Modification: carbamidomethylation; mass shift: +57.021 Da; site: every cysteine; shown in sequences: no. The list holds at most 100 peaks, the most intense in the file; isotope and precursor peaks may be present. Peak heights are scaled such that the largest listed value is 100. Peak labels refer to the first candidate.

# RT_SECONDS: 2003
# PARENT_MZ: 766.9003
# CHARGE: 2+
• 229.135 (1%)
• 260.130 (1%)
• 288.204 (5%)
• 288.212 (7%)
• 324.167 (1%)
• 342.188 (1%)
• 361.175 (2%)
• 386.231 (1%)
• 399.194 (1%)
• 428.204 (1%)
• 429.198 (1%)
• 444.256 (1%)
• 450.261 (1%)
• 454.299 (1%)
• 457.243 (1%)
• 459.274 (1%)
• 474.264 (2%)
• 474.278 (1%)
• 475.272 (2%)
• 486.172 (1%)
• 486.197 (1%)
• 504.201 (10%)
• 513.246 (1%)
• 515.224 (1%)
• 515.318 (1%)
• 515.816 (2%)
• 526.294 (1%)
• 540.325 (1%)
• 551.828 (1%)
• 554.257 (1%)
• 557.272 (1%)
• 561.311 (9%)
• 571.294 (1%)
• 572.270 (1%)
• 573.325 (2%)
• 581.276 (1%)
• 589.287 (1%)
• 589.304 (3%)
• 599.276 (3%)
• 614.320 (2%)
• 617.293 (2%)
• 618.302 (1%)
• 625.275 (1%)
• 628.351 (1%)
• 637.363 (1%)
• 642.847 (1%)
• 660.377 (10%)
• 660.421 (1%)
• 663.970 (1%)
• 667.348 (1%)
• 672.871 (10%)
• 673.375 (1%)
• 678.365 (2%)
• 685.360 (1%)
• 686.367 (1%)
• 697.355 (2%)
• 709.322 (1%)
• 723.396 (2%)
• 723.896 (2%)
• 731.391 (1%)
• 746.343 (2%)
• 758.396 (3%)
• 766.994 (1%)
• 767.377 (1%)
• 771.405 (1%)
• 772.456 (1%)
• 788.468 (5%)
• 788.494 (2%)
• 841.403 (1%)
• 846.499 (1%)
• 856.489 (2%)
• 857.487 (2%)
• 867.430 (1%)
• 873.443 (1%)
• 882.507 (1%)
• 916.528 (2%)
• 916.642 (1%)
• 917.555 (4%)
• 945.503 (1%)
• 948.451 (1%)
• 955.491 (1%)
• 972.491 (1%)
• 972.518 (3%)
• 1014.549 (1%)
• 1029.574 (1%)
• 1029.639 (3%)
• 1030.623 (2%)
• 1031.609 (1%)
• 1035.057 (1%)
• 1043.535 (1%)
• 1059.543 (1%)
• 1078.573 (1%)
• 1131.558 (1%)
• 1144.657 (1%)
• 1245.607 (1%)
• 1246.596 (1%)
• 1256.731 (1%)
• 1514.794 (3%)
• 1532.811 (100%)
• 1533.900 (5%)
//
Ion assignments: [(288.204, "y(2) +LR"), (474.264, "y(4) +AD"), (561.311, "y(5) +S"), (660.377, "y(6) +V"), (788.468, "y(7) +K"), (916.528, "y(8) +Q"), (515.318, "y(9)++ +L"), (1144.657, "y(10) +D"), (672.871, "y(12)++ +AE"), (723.396, "y(13)++ +T"), (260.130, "b(3) +STA"), (504.201, "b(5) +ED"), (617.293, "b(6) +L"), (873.443, "b(8) +QK"), (972.491, "b(9) +V"), (1059.543, "b(10) +S"), (1245.607, "b(12) +AD"), (457.243, "y(4)-NH3"), (386.231, "y(7)-NH3++"), (450.261, "y(8)-NH3++"), (628.351, "y(11)-H2O++"), (486.197, "b(5)-H2O"), (599.276, "b(6)-H2O"), (955.491, "b(9)-NH3"), (557.272, "b(11)-NH3++"), (589.287, "a(6)"), (758.396, "precursor-NH3++"), (1532.811, "precursor"), (618.302, "b(6) M+1"), (673.375, "y(12)++ M+1"), (723.896, "y(13)++ M+1")]
Suggested sequence: STAEDLQKVSADLR (confidence 99%)
PTMs: none
Formula: C63H109N19O25
Monoisotopic mass: 1531.7842 Da
Mass error: +1.2 ppm
Backbone bonds with an ion: 11 of 13
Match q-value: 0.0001
Observed mass: 1531.786 Da
Residues whose order the peaks leave open: A11-D12, L13-R14

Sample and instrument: Sample from Arabidopsis thaliana. Sample details: material: seedlings; time: 10 days; extract: anti-GFP immunoprecipitation. Proteins were cut into peptides with trypsin. Acquisition: CID on timsTOF Pro.